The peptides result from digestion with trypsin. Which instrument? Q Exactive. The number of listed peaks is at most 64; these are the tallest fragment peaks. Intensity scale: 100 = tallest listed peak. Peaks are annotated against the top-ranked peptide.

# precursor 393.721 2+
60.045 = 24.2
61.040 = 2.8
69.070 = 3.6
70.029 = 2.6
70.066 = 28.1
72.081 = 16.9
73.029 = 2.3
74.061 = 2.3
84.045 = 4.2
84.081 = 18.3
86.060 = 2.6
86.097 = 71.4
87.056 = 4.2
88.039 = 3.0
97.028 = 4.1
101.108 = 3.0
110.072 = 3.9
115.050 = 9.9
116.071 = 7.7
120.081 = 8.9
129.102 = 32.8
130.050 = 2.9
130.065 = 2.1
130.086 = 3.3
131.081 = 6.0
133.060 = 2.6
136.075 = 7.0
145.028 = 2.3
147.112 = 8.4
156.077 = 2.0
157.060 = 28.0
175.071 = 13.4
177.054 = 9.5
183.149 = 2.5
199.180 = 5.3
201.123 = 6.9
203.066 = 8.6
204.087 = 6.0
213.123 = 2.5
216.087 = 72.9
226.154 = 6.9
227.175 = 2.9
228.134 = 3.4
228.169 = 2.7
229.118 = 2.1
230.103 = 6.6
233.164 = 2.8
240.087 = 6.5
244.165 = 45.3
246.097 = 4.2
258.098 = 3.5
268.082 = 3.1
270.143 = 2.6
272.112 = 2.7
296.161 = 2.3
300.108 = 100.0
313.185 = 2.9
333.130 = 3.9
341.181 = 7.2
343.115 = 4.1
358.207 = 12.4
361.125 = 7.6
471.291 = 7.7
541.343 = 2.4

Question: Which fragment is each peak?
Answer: 60.045 (a1) | 70.066 (imm(P)) | 84.081 (imm(K-NH3)) | 86.097 (imm(L/I)) | 87.056 (imm(N)) | 88.039 (imm(D)) | 101.108 (imm(K)) | 129.102 (y1-H2O) | 130.086 (y1-NH3) | 147.112 (y1) | 175.071 (a2) | 203.066 (b2) | 226.154 (y2-H2O) | 244.165 (y2) | 341.181 (y3-NH3) | 358.207 (y3) | 471.291 (y4)

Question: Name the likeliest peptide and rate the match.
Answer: {"SDIINPK": "high, 98%"}

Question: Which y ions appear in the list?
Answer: y1, y2, y3 and y4.

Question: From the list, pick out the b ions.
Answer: b2.